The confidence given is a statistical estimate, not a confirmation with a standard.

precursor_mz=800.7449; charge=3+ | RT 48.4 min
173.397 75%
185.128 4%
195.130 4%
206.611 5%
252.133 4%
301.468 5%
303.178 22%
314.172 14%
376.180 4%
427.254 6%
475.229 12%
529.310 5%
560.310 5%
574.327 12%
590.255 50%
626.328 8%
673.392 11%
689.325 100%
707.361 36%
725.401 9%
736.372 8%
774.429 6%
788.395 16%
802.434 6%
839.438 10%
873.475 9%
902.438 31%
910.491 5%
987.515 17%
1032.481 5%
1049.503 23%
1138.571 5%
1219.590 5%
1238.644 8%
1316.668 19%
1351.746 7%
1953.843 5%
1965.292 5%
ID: LAELFVEAGGPPGLFNVVN(+0.98)GDQR
Confidence in the match: 0.99
Chemical formula: C108H166N28O34
Monoisotopic mass: 2399.2121 Da
Precursor error: +0.3 ppm
Matched intensity: 73%
Backbone bonds with an ion: 18 of 22
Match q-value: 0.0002
Species: Ferrimicrobium acidiphilum
Order taken from the database: L1-A2, G20-D21, Q22-R23
Identified fragments: 303.178 y2 +QR, 475.229 y4 +GD, 590.255 y5 +N(+0.98), 689.325 y6 +V, 788.395 y7 +V, 902.438 y8 +N, 1049.503 y9 +F, 1219.590 y11 +GL, 1316.668 y12 +P, 707.361 y13++ +P, 185.128 b2 +LA, 314.172 b3 +E, 427.254 b4 +L, 574.327 b5 +F, 673.392 b6 +V, 802.434 b7 +E, 873.475 b8 +A, 987.515 b10 +GG, 1238.644 b13 +PPG, 1351.746 b14 +L, 1032.481 y9-NH3, 252.133 GPP internal, 626.328 PPGLFN internal

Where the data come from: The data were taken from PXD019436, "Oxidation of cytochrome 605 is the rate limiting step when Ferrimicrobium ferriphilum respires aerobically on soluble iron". The sample is from Ferrimicrobium acidiphilum DSM 19497. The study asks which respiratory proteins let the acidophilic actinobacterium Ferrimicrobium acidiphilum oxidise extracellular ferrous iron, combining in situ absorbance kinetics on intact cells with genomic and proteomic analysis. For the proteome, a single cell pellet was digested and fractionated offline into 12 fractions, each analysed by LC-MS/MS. The protein sample was treated with trypsin for digestion. Instrument = Orbitrap Fusion; fragmentation = HCD.